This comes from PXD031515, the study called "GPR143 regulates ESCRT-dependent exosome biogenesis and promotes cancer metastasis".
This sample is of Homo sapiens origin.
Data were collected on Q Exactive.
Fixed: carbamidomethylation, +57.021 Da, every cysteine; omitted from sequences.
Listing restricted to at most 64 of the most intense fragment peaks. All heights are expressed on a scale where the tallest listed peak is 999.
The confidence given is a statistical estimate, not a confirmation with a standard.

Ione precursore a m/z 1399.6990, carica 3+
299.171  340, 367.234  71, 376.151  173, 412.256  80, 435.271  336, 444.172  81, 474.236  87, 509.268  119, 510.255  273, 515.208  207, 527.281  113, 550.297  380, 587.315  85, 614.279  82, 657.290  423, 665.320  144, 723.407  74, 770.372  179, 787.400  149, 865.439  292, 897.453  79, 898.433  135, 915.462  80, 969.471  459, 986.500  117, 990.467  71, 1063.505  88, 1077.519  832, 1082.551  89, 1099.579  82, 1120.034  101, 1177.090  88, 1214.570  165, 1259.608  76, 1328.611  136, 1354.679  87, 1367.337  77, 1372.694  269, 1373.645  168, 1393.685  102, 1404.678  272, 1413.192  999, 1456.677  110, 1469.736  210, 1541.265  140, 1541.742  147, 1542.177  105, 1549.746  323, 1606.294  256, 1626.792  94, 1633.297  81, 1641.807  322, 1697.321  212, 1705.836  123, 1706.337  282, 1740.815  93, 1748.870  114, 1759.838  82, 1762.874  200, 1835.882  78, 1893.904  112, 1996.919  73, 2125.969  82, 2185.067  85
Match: QGLLDM[+15.9949]LQALCIPTFQLLEQQNGLQNHPDTVDDLFR 99%
Modified residues: oxidation on M6 | Calculated mass: 4196.0671 Da | Precursor error: +1.9 ppm | Intensity explained: 85% | Protein match: Transportin-3 (TNPO3, Q9Y5L0) | Organism: Homo sapiens
Assigned peaks:
* 435.271 = y3
* 550.297 = y4
* 665.320 = y5
* 865.439 = y7
* 1077.519 = y9
* 1214.570 = y10
* 1328.611 = y11
* 1456.677 = y12
* 1626.792 = y14
* 1740.815 = y15
* 1996.919 = y17
* 2125.969 = y18
* 1063.505 = y18^2+
* 1120.034 = y19^2+
* 1413.192 = y24^2+
* 1549.746 = y26^2+
* 1606.294 = y27^2+
* 1641.807 = y28^2+
* 1705.836 = y29^2+
* 1835.882 = y31^2+
* 299.171 = b3
* 412.256 = b4
* 527.281 = b5
* 787.400 = b7
* 915.462 = b8
* 986.500 = b9
* 1099.579 = b10
* 1259.608 = b11
* 1372.694 = b12
* 1469.736 = b13
* 990.467 = y17-17^2+
* 1404.678 = y24-17^2+
* 1633.297 = y28-17^2+
* 1697.321 = y29-17^2+
* 509.268 = b5-18
* 510.255 = b5-17
* 657.290 = b6-17
* 723.407 = b7-64
* 770.372 = b7-17
* 897.453 = b8-18
* 898.433 = b8-17
* 969.471 = b9-17
* 1082.551 = b10-17
* 1354.679 = b12-18
* 1393.685 = p-18^3+
* 376.151 = internal LDM[+15.9949]
* 474.236 = internal PTFQ
* 587.315 = internal PTFQL
* 1706.337 = y29^2+ isotope